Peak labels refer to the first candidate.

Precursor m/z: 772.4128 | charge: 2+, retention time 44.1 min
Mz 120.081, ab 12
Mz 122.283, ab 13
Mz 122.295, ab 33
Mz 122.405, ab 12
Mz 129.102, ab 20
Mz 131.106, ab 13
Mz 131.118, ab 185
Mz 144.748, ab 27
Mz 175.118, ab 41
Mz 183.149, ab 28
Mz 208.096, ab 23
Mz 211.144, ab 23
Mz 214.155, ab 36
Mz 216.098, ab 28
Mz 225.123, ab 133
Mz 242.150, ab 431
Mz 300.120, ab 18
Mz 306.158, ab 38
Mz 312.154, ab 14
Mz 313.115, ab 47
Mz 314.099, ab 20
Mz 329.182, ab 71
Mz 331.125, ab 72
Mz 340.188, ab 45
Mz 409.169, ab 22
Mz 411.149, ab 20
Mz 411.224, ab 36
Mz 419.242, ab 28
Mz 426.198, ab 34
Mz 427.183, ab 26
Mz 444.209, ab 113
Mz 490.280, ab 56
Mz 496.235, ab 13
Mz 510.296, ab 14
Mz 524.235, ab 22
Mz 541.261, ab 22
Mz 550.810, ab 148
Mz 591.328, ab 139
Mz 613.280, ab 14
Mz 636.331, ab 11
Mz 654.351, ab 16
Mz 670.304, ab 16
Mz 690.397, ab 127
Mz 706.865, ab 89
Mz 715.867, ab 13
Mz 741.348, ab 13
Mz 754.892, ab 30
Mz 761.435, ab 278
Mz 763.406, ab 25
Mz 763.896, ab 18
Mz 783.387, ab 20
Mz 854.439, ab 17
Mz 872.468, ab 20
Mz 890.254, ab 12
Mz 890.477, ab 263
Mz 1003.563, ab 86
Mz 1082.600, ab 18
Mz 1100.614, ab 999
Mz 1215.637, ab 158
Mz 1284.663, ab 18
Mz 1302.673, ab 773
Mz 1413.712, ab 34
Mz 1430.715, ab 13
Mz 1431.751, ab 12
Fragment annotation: {"y1": 175.118, "internal PL-CO": 183.149, "internal PL": 211.144, "a2": 214.155, "internal QS": 216.098, "b2-NH3": 225.123, "b2": 242.150, "internal SDP": 300.120, "y2": 306.158, "b3-NH3": 312.154, "internal QSD-H2O": 313.115, "b3": 329.182, "internal QSD": 331.125, "internal PLE": 340.188, "internal PLEA": 411.224, "y3": 419.242, "b4-H2O": 426.198, "b4-NH3": 427.183, "b4": 444.209, "y4": 490.280, "internal PLEAV": 510.296, "b5-NH3": 524.235, "b5": 541.261, "y10++": 550.810, "y5": 591.328, "b6-H2O": 636.331, "b6": 654.351, "y6": 690.397, "y13-H2O++": 706.865, "y13++": 715.867, "y7": 761.435, "precursor-H2O++": 763.406, "precursor-NH3++": 763.896, "b7": 783.387, "y8-H2O": 872.468, "y8": 890.477, "y9": 1003.563, "y10-H2O": 1082.600, "y10": 1100.614, "y11": 1215.637, "y12-H2O": 1284.663, "y12": 1302.673, "y13-NH3": 1413.712}
Proposed peptide: IQSDPLEAVTAIMR, 99%
Modifications: none | Formula: C66H114N18O22S | Theoretical neutral mass: 1542.8076 Da | Mass error: +2.2 ppm | Explained intensity: 90% | Bond coverage: 13 of 13 | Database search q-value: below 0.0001 | Protein's organism: Akkermansia muciniphila | Order not shown by the fragments: none

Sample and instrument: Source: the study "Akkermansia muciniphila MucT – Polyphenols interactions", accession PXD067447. Sample: Akkermansia muciniphila ATCC BAA-835. The sample: strain: MucT (ATCC BAA-835); material: cells; medium: basal medium; treatment: vehicle control; time: 12 h. Digest: trypsin. Instrument used: Orbitrap Exploris 480. Fragmentation used: HCD.